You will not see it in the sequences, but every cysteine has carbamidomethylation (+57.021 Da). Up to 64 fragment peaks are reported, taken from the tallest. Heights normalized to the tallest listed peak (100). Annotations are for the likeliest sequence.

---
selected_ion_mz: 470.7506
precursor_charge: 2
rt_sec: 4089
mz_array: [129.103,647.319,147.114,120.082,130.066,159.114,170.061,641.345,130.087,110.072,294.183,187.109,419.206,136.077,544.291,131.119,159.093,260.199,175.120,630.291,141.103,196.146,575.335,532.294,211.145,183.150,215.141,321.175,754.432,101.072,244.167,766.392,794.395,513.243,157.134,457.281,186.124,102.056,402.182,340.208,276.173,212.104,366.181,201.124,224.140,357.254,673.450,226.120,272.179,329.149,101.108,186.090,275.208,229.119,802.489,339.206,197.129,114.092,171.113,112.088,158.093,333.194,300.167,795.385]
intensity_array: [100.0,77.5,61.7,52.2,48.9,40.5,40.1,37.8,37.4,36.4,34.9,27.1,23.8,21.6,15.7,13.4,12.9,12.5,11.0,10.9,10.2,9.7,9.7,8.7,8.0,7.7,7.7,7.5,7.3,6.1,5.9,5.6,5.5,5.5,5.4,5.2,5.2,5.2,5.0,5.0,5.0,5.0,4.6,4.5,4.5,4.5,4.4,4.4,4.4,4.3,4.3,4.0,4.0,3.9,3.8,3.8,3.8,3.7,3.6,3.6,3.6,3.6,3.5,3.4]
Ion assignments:
147.114	y_1
294.183	y_2
419.206	b_3
532.294	b_4
647.319	b_5
794.395	b_6
129.103	y_1-H2O
130.087	y_1-NH3
276.173	y_2-H2O
402.182	b_3-NH3
630.291	b_5-NH3
766.392	a_6
101.108	immonium K
112.088	immonium R-NH3
120.082	immonium F
Rank 1: RFDIDFK (prob. 0.90)
Mods: none | Mass error: +5.6 ppm | Intensity explained: 46% | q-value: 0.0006 | Protein: Vitellogenin domain-containing protein (101743290, A0A8R2M810) | Residues: 158-164 | Taxon: Bombyx mori

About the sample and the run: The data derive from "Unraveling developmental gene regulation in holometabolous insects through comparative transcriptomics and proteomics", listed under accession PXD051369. Sample organism: Bombyx mori. Conditions of this sample: material: whole animal; time: egg, freshly laid (white); stage: egg. Proteolysis was carried out with trypsin. MS instrument: Orbitrap Exploris 480 | fragmentation: HCD.